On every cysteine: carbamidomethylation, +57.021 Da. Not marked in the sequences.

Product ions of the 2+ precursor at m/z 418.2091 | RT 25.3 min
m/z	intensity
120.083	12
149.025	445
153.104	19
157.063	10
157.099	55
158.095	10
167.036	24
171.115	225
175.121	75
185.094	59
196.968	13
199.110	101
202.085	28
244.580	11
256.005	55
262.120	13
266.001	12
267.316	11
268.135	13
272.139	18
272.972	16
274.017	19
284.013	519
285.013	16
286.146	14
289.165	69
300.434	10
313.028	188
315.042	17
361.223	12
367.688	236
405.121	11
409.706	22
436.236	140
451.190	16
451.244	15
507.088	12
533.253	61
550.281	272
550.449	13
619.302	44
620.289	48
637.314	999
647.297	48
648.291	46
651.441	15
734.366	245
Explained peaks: 637.314 (y5+); 550.281 (y4+); 734.366 (y6+); 367.688 (y6++); 171.115 (a2+); 436.236 (y3+); 199.110 (b2+); 175.121 (y1+); 289.165 (y2+); 533.253 (y4-NH3+); 185.094 (internal PS); 157.099 (internal PS-CO); 620.289 (y5-NH3+); 619.302 (y5-H2O+); 202.085 (internal SN); 272.139 (y2-NH3+); 286.146 (b3+); 262.120 (internal NF); 268.135 (b3-H2O+); 120.083 (F immonium); 158.095 (y1-NH3+)
Best hit: TPSNFNR
Probability correct: 0.99
Mods: none
Backbone bonds with an ion: 6 of 6
Organism: Homo sapiens
Order not shown by the fragments: none

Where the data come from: This sample is of Homo sapiens origin. Acquired with HCD fragmentation.